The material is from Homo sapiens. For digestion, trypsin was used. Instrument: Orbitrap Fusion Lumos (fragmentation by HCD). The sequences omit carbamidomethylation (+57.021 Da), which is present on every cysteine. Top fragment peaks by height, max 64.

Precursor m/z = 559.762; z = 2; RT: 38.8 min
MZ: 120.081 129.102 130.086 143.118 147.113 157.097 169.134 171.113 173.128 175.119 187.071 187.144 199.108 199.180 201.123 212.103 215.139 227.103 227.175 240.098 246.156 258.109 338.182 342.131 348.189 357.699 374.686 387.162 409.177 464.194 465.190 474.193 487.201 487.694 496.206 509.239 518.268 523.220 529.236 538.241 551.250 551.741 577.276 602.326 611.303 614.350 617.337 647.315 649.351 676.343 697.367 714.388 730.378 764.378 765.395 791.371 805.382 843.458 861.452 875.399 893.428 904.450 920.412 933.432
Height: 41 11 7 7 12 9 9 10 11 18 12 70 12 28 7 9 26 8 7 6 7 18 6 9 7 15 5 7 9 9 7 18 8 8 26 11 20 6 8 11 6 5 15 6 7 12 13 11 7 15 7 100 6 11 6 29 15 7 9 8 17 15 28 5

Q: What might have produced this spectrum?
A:
* TPEDVICER, probability 0.99

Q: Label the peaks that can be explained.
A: y6 = 791.371, y7 = 920.412, y1 = 175.119, y4 = 577.276, y5 = 676.343, b2 = 199.108, y8++ = 509.239, a2 = 171.113, y3 = 464.194, p-NH3++ = 551.250